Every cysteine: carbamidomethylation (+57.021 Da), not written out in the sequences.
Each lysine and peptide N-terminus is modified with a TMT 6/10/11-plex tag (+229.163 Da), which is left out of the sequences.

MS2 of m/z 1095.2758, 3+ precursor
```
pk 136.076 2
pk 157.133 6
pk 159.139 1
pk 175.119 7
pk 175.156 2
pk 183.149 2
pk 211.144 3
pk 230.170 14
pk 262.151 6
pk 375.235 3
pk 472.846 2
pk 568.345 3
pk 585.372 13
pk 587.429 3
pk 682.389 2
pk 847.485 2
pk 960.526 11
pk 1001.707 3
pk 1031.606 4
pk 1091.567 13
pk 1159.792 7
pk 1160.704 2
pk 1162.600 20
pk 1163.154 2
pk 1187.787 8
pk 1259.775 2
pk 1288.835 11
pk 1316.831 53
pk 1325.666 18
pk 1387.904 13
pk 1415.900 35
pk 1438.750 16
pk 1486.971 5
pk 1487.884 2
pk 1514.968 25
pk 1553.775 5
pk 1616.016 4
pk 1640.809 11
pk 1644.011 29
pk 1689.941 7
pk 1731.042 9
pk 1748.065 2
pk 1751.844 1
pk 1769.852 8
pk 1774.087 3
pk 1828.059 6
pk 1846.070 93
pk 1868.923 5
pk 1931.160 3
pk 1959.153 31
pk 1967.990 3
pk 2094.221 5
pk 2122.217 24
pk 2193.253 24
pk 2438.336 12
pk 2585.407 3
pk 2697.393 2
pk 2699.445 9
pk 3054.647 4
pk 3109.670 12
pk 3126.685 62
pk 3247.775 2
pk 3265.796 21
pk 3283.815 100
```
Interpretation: KKGWEVVESDLYAMNFNPIISR (confidence 99%)
Modified residues: only the fixed ones
Error: +0.4 ppm
Intensity explained: 84%
Bond coverage: 20 of 21
Protein match: NAD(P)H dehydrogenase [quinone] 1 (NQO1, P15559)
Neutral mass: 3282.806 Da
Stretches of unproven order: P18-I19
Fragment ions: 136.076 = Y immonium; 175.119 = y(1); 183.149 = internal PI-CO; 211.144 = internal PI; 230.170 = whole tag; 262.151 = y(2); 375.235 = y(3); 472.846 = b(2)^2+; 568.345 = y(5)-NH3; 585.372 = y(5); 587.429 = b(1); 682.389 = y(6)-NH3; 960.526 = y(8); 1001.707 = b(3); 1091.567 = y(9); 1159.792 = a(4); 1162.600 = y(10); 1187.787 = b(4); 1288.835 = a(5); 1316.831 = b(5); 1325.666 = y(11); 1387.904 = a(6); 1415.900 = b(6); 1438.750 = y(12); 1486.971 = a(7); 1514.968 = b(7); 1553.775 = y(13); 1616.016 = a(8); 1640.809 = y(14); 1644.011 = b(8); 1731.042 = b(9); 1751.844 = y(15)-H2O; 1769.852 = y(15); 1828.059 = b(10)-H2O; 1846.070 = b(10); 1868.923 = y(16); 1931.160 = a(11); 1959.153 = b(11); 1967.990 = y(17); 2094.221 = a(12); 2122.217 = b(12); 2193.253 = b(13); 2438.336 = b(15); 2585.407 = b(16); 2697.393 = y(21); 2699.445 = b(17); 3283.815 = precursor

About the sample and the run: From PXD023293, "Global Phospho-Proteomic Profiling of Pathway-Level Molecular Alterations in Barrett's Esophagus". Material from Homo sapiens was analysed. The sample: material: esophageal biopsy; multiplexed: Barrett's esophagus, paired adjacent normal and non-Barrett's control biopsies. The proteins were cleaved with trypsin. Which instrument? Q Exactive HF-X. These are deconvoluted peaks, so an ion of higher charge, the precursor included, can appear at its 1+ m/z.